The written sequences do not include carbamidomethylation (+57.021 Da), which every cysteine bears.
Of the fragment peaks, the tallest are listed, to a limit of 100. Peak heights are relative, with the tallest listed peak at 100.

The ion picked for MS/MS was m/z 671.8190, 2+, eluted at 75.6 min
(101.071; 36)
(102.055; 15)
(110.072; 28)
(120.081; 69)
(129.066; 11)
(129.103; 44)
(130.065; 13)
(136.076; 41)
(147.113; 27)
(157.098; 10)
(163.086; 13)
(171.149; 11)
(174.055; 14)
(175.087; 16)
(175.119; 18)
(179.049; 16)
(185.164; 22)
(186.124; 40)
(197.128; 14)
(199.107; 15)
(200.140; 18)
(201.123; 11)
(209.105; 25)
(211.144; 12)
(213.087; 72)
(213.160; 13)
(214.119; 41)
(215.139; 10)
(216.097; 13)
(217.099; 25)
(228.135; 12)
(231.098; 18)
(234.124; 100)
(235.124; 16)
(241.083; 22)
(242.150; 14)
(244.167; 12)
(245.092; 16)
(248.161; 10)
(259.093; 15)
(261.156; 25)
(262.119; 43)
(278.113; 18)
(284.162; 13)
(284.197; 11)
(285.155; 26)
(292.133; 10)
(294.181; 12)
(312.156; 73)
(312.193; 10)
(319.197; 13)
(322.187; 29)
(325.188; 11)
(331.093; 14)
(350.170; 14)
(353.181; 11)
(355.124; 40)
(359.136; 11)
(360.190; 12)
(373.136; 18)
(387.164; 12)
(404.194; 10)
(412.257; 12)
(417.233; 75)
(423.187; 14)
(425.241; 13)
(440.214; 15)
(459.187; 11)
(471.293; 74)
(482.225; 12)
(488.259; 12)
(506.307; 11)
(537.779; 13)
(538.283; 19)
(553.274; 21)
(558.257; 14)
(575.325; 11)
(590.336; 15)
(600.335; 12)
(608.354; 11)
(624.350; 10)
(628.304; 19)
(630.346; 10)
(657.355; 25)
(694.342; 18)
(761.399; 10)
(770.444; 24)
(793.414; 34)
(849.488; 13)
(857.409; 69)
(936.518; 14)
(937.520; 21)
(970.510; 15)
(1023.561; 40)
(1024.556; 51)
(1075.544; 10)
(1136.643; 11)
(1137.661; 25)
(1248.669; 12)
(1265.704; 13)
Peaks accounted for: 147.113 [y1], 248.161 [y2], 319.197 [y3], 694.342 [y6], 857.409 [y7], 259.093 [b2], 373.136 [b3], 129.103 [y1-H2O], 630.346 [y6-CH4SO], 793.414 [y7-CH4SO], 241.083 [b2-H2O], 355.124 [b3-H2O], 102.055 [a1], 231.098 [a2], 136.076 [Y immonium]
Best hit: EENIYDM[Oxidation]LATK
Estimated confidence: 0.90
PTMs: oxidation on M7
Precursor error: +8.3 ppm
Backbone bonds with an ion: 7 of 10
Observed mass: 1341.623 Da
Residues whose order the peaks leave open: D6-L8

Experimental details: Proteolysis: trypsin. Note that fragmentation was by HCD.